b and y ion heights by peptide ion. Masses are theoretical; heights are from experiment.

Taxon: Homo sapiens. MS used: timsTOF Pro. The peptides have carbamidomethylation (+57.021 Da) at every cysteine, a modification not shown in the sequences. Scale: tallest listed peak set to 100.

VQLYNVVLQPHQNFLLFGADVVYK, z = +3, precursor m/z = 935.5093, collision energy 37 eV
(228.134,39) "b2"
(341.218,81) "b3"
(409.245,66) "y3"
(504.282,83) "b4"
(618.325,81) "b5"
(623.340,77) "y5"
(717.393,73) "b6"
(751.398,83) "y7"
(816.461,69) "b7"
(825.936,71) "y14++"
(874.462,45) "y15++"
(898.467,56) "y8"
(929.545,63) "b8"
(995.033,100) "y17++"
(1011.551,62) "y9"
(1044.568,84) "y18++"
(1057.604,77) "b9"
(1151.123,58) "y20++"
(1289.197,56) "y22++"

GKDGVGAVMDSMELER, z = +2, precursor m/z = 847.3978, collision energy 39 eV
(301.151,75) "b3"
(358.172,65) "b4"
(457.241,55) "b5"
(546.288,55) "y4"
(585.299,100) "b7"
(677.329,57) "y5"
(684.367,64) "b8"
(764.361,52) "y6"
(815.408,50) "b9"
(879.388,54) "y7"
(930.435,35) "b10"
(1010.428,74) "y8"
(1109.497,85) "y9"
(1148.507,22) "b12"
(1180.534,14) "y10"
(1237.555,34) "y11"
(1393.645,16) "y13"

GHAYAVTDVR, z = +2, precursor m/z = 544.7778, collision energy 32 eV
(266.125,98) "b3"
(274.187,79) "y2"
(429.188,46) "b4"
(490.262,26) "y4"
(500.225,44) "b5"
(589.330,22) "y5"
(599.294,35) "b6"
(660.367,100) "y6"
(815.368,40) "b8"
(823.431,37) "y7"
(894.468,59) "y8"

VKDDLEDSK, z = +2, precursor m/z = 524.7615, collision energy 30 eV
(349.172,100) "y3"
(458.225,66) "b4"
(571.309,86) "b5"
(700.351,67) "b6"
(706.325,59) "y6"
(815.378,75) "b7"
(821.352,69) "y7"
(949.447,48) "y8"

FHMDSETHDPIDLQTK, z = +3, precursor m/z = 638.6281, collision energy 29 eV
(285.135,66) "b2"
(376.219,58) "y3"
(407.737,86) "y7++"
(416.175,48) "b3"
(489.303,65) "y4"
(550.709,54) "b9++"
(599.235,100) "b10++"
(604.330,90) "y5"
(655.777,60) "b11++"
(692.341,78) "y12++"
(713.291,69) "b12++"
(717.414,46) "y6"
(749.855,97) "y13++"
(769.833,77) "b13++"
(814.467,68) "y7"
(815.375,71) "y14++"
(848.324,60) "b7"
(929.494,55) "y8"
(1425.574,32) "b12"